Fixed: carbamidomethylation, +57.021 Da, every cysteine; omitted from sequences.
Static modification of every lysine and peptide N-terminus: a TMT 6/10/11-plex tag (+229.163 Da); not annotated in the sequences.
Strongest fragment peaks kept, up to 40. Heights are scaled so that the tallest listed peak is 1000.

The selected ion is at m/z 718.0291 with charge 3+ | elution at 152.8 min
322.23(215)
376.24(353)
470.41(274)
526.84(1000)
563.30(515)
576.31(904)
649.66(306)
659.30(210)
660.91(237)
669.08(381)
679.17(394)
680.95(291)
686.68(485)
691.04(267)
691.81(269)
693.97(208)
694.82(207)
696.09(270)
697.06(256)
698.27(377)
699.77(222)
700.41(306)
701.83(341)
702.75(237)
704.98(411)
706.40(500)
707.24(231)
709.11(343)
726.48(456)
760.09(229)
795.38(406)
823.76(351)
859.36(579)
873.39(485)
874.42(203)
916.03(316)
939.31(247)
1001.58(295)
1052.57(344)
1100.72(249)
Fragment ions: 576.31 (b8++), 859.36 (b13++), 563.30 (y5+), 873.39 (y7+), 726.48 (y6+), 704.98 (b10-H2O++), 795.38 (b11++), 679.17 (b4+), 376.24 (a2+), 823.76 (b12++), 1052.57 (b7+), 916.03 (b14++), 1001.58 (y8+), 470.41 (b6++), 1100.72 (y9+), 939.31 (b6+), 322.23 (y2+), 874.42 (y7+ isotope)
Peptide call: SSDCPYIVQFYGALFR, near certain
PTMs: only the fixed ones | Elemental formula: C97[13C]4H147N22[15N]O27S | Monoisotopic mass: 2151.0662 Da | Explained intensity: 49% | Bonds covered: 10 of 15 | Protein: Dual specificity mitogen-activated protein kinase kinase 4 (MAP2K4, P45985) | Residues: 155-170 | Organism: Homo sapiens

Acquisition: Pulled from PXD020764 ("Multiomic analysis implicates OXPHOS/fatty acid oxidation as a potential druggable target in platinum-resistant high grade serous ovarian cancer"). Organism(s): Homo sapiens. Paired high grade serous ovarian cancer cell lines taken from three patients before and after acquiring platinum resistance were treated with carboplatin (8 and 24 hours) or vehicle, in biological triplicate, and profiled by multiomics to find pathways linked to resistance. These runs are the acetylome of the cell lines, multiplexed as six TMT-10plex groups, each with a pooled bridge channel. Recorded for this sample: material: cells; health: high grade serous ovarian cancer; extract: acetyl-lysine peptide enrichment (acetylome); multiplexed conditions: cell line pairs (platinum-sensitive and resistant), carboplatin 8 h, 24 h or vehicle, plus bridge channel. Proteolytic enzyme: trypsin. Setup: Orbitrap Fusion, CID. Fragment tolerance: 0.5 m/z.